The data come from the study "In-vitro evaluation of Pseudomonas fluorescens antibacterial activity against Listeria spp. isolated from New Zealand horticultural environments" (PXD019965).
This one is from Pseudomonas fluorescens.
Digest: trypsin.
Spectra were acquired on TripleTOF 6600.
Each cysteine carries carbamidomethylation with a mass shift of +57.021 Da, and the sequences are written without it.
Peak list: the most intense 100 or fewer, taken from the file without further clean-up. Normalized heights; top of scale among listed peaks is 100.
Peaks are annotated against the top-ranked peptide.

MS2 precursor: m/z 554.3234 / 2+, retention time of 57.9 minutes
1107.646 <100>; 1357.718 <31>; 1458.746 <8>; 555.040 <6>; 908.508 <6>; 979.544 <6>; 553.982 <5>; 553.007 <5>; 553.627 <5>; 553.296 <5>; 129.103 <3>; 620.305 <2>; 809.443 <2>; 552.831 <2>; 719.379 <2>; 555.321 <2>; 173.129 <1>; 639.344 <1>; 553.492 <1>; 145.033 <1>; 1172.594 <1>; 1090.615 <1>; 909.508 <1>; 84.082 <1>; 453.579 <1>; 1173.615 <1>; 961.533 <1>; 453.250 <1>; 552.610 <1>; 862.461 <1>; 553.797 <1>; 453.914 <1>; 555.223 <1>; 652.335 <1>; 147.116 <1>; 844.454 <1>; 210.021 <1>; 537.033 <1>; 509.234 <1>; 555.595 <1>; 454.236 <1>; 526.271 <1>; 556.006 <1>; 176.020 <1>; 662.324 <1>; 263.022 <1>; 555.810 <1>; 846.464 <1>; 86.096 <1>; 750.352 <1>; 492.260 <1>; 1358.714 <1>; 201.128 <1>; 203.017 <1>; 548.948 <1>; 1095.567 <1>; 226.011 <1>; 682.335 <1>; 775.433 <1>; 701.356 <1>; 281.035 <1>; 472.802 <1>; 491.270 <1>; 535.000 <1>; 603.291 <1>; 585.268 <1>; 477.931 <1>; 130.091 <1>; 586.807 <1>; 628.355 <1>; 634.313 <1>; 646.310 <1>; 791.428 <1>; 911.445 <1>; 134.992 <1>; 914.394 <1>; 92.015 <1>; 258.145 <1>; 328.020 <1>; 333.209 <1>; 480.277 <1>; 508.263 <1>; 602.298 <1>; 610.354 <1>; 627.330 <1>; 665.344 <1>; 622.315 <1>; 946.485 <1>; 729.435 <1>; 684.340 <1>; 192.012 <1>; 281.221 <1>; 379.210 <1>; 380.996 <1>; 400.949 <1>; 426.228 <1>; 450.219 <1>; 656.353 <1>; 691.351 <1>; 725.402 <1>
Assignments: 147.116 -> y(1) +K; 333.209 -> y(3) +SV; 480.277 -> y(4) +F; 809.443 -> y(7) +ESL; 908.508 -> y(8) +V; 979.544 -> y(9) +A; 258.145 -> b(5)(2+); 628.355 -> b(6) +L; 775.433 -> b(7) +F; 862.461 -> b(8) +S; 961.533 -> b(9) +V; 129.103 -> y(1)-18; 791.428 -> y(7)-18; 610.354 -> b(6)-18; 379.210 -> b(7)-18(2+); 844.454 -> b(8)-18; 1107.646 -> parent; 86.096 -> imm. L/I; 909.508 -> y(8) M+1
Best candidate: KAVESLFSVK - probable, 90%
Mods: none
Molecular formula: C51H86N12O15
Monoisotopic mass: 1106.6336 Da
Share of listed intensity explained: 53%
Backbone bonds with an ion: 8 of 9
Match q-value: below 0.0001
Organism: Pseudomonas fluorescens
Measured neutral mass: 1106.632 Da